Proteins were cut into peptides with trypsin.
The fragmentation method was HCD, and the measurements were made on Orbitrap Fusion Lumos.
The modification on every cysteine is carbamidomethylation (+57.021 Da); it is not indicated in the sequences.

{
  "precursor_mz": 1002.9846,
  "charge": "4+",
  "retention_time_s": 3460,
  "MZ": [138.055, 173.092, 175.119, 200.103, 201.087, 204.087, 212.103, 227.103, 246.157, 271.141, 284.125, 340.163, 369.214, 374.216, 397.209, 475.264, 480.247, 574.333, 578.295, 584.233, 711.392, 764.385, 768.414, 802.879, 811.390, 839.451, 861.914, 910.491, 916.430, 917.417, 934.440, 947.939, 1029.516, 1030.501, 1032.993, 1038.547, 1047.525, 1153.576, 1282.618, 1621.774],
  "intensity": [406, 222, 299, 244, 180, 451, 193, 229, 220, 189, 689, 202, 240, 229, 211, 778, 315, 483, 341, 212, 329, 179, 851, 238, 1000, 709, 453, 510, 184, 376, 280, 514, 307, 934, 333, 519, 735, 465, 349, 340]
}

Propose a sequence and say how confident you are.
1) QAAAQPHTEIPEGITAEEAGIGDTPNQEDQAAGHVTQAR (prob. 99%)

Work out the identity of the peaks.
173.09 = int TA, 175.12 = y1, 200.10 = b2, 201.09 = int AE, 212.10 = int PN, 227.10 = int PE, 246.16 = y2, 271.14 = b3, 284.13 = int PEG, 340.16 = int PNQ, 374.22 = y3, 397.21 = int IPEG, 475.26 = y4, 574.33 = y5, 578.30 = int PHTEI, 584.23 = int PNQED, 711.39 = y6, 764.39 = b15-NH3++, 768.41 = y7, 802.88 = y15-NH3++, 811.39 = y15++, 839.45 = y8, 861.91 = y16++, 910.49 = y9, 916.43 = b9-H2O, 917.42 = b9-NH3, 934.44 = b9, 947.94 = y18++, 1029.52 = b10-H2O, 1030.50 = b10-NH3, 1032.99 = y20++, 1038.55 = y10, 1047.53 = b10, 1153.58 = y11, 1282.62 = y12, 1621.77 = y15

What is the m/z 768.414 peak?
m/z 768.414 is labelled y7, which refers to the last 7 residues (GHVTQAR), charge 1+.